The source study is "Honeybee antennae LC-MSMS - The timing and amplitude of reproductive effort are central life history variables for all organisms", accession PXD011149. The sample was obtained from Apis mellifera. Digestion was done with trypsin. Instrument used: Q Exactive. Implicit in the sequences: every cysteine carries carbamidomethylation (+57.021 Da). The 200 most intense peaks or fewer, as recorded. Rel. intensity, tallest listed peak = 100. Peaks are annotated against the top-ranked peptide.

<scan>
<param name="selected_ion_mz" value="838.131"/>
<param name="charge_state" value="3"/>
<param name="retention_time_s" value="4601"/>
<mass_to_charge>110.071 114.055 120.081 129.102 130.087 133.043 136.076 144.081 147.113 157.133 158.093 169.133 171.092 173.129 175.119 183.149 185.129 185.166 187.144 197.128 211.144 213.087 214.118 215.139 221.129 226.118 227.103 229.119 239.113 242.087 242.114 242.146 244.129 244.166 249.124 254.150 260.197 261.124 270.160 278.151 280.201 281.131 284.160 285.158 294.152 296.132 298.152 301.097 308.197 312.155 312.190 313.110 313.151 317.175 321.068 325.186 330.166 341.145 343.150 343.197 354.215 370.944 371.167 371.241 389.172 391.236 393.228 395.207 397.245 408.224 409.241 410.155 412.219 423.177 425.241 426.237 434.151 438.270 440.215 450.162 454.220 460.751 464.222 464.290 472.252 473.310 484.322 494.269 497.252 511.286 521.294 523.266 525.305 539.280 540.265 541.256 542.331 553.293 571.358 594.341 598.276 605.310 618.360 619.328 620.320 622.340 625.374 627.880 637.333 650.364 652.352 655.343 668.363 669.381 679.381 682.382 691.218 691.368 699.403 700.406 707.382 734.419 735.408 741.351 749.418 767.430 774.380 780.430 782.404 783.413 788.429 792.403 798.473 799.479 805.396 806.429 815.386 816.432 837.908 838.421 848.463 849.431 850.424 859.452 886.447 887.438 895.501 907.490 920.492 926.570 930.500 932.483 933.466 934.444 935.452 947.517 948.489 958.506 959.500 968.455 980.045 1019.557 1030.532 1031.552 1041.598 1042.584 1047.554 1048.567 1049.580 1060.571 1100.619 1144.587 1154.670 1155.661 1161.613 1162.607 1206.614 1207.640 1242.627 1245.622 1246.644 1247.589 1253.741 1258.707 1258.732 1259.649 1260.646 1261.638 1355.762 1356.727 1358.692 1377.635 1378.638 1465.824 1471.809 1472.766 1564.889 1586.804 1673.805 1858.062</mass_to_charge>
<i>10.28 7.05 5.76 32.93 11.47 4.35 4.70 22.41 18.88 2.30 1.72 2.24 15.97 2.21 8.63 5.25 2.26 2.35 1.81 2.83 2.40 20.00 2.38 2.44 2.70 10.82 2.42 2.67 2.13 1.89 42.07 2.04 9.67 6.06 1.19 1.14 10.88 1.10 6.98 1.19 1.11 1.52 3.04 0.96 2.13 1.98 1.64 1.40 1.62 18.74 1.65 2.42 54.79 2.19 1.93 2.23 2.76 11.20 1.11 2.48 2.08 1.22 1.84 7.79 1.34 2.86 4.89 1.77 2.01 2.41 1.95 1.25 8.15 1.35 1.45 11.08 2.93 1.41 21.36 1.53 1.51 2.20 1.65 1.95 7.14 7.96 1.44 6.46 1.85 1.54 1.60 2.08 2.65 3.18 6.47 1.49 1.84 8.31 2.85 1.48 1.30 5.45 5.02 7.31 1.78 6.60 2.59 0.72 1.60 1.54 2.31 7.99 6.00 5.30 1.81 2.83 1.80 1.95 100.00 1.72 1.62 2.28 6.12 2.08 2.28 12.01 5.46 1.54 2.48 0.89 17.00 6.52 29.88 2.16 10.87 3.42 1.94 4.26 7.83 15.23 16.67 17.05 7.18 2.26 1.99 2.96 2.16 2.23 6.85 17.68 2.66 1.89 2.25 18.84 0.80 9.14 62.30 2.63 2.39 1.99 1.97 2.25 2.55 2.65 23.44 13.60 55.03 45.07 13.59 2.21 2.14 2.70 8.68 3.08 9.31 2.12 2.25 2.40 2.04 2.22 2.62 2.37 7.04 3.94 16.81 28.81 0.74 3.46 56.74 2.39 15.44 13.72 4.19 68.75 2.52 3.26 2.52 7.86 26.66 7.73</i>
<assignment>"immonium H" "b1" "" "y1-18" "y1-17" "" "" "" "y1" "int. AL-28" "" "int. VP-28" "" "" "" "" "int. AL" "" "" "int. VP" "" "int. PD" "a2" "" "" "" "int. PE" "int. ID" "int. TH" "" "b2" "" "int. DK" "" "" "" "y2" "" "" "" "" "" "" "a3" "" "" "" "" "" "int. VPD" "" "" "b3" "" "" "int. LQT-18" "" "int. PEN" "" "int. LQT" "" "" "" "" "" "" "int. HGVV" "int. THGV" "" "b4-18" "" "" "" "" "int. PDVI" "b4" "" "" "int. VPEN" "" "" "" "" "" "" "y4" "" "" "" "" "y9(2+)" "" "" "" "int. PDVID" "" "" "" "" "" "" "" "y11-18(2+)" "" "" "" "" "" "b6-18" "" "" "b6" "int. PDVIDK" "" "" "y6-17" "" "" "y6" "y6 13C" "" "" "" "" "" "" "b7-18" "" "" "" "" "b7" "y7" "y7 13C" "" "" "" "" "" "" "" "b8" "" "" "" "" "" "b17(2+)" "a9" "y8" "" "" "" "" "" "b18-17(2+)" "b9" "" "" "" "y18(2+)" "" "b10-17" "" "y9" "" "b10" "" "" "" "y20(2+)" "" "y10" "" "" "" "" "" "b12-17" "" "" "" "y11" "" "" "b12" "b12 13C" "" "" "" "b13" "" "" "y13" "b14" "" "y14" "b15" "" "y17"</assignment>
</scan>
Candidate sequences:
  (ac)-AQALQTHGVVPDVIDKVPENVLK	99%
PTMs: acetylation on the N-terminus
Chemical formula: C112H186N30O35
Monoisotopic mass: 2511.3697 Da
Bonds covered: 19 of 22
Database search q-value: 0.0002
Protein match: Protein D2 isoform X1 (408516, A0A7M7IWK8)
Residues: 33-55
Observed mass: 2511.371 Da
Stretches of unproven order: P11-D12, P18-E19, N20-V21
Probably mixed in: TFCCLCCGTPPLTVNYSLPVR (3+), giving 175.119 is y1; 249.124 is b2; 371.241 is y3; 484.322 is y4; 571.358 is y5; 734.419 is y6; 848.463 is y7; 1355.762 is y12